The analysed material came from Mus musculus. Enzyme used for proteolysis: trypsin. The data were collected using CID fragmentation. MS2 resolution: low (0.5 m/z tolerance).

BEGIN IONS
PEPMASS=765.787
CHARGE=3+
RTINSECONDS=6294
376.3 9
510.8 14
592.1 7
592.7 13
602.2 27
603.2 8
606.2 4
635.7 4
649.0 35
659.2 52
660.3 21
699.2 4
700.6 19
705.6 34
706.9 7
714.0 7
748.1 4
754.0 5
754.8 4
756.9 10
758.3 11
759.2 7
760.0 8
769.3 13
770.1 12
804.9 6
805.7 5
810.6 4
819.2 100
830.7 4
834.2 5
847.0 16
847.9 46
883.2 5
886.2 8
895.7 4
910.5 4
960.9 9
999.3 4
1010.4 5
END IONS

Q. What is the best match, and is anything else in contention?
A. [+229.1629]-EAIGAVIHYLLQVGPEK[+229.1629]
Est. probability: 99%

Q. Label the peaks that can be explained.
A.
- y1, 376.3
- y3, 602.2
- y4, 659.2
- y5, 758.3
- y7, 999.3
- y10²⁺, 706.9
- b7, 883.2
- b8²⁺, 510.8
- b9²⁺, 592.7
- b10²⁺, 649.0
- b11²⁺, 705.6
- b12²⁺, 769.3
- b13²⁺, 819.2
- b14²⁺, 847.9
- b16²⁺, 960.9
- y3+i, 603.2
- y4+i, 660.3
- y5+i, 759.2

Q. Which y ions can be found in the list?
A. y1, y3, y4, y5, y7 and y10.